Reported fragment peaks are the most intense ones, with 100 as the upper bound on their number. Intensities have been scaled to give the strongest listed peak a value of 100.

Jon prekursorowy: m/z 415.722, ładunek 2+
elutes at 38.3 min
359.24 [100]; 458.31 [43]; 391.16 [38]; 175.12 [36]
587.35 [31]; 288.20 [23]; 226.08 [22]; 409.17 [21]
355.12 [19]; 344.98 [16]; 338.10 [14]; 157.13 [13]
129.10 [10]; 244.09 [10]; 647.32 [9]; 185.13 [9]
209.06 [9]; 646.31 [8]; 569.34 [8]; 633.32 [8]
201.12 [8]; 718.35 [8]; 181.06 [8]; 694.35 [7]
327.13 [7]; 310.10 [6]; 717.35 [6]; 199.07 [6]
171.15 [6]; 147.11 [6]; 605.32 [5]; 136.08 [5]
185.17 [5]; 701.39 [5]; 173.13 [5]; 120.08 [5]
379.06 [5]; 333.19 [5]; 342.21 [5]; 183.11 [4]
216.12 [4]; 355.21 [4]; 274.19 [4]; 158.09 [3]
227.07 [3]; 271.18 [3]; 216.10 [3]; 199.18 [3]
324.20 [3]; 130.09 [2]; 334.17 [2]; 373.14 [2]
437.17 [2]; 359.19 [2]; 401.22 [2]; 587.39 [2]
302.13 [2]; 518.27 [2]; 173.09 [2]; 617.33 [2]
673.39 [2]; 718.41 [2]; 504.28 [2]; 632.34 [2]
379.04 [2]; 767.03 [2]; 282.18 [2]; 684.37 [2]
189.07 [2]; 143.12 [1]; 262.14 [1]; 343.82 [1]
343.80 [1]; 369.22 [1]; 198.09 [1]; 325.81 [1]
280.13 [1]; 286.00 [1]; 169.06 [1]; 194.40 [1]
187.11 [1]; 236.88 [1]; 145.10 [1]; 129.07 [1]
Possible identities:
  ENADIIR, 0.55
  other, 0.45
Measured neutral mass: 829.429 Da
Marked peaks: 158.09 [y1-NH3] | 175.12 [y1] | 216.10 [a2] | 226.08 [b2-H2O] | 227.07 [b2-NH3] | 244.09 [b2] | 271.18 [y2-NH3] | 288.20 [y2] | 569.34 [y5-H2O] | 587.35 [y5] | 684.37 [y6-NH3] | 701.39 [y6]

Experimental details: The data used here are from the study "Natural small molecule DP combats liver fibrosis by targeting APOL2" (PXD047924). The sample under study is from Homo sapiens. Recorded for this sample: strain: LX-2; material: hepatic stellate cell lysate (in vitro labeling); comparison: 10 µM DP-PT probe versus no-probe control. Digestion enzyme: trypsin. Which instrument and fragmentation? Q Exactive and HCD.